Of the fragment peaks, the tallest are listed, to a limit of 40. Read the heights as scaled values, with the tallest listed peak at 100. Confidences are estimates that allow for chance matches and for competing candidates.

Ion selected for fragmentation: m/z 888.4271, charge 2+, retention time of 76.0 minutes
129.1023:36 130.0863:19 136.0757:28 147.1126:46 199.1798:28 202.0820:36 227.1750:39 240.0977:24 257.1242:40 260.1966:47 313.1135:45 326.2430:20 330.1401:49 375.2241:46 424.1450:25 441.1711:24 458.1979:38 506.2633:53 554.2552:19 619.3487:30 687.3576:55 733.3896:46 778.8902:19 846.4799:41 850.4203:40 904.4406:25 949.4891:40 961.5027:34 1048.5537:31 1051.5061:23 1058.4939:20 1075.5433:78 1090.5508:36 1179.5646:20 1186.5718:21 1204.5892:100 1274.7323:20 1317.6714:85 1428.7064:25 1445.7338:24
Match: SNQQLENDLNLMDIK picked at isotope +1
How sure: 0.90
Chemical formula: C73H123N21O28S | Theoretical neutral mass: 1773.8567 Da | Bonds covered: 13 of 14 | Precursor neutral mass: 1774.840 Da (M+1 peak) | Residues the ladder does not order: S1-N2
Fragment assignments:
129.1023 36 y1-H2O
130.0863 19 y1-NH3
136.0757 28 none
147.1126 46 y1
199.1798 28 none
202.0820 36 b2
227.1750 39 none
240.0977 24 none
257.1242 40 internal QQ
260.1966 47 y2
313.1135 45 b3-NH3
326.2430 20 none
330.1401 49 b3
375.2241 46 y3
424.1450 25 none
441.1711 24 b4-NH3
458.1979 38 b4
506.2633 53 y4
554.2552 19 b5-NH3
619.3487 30 y5
687.3576 55 none
733.3896 46 y6
778.8902 19 y13-NH3²⁺
846.4799 41 y7
850.4203 40 none
904.4406 25 none
949.4891 40 none
961.5027 34 y8
1048.5537 31 none
1051.5061 23 none
1058.4939 20 none
1075.5433 78 y9
1090.5508 36 none
1179.5646 20 none
1186.5718 21 y10-H2O
1204.5892 100 y10
1274.7323 20 none
1317.6714 85 y11
1428.7064 25 y12-NH3
1445.7338 24 y12

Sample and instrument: The sample derives from Homo sapiens. Experimental condition: material: lung tissue; clinical group: lung adenocarcinoma tumor; method: nanoLC-MS/MS, Q Exactive Plus, data-dependent, label-free. Enzyme: trypsin. Fragmentation was carried out by HCD.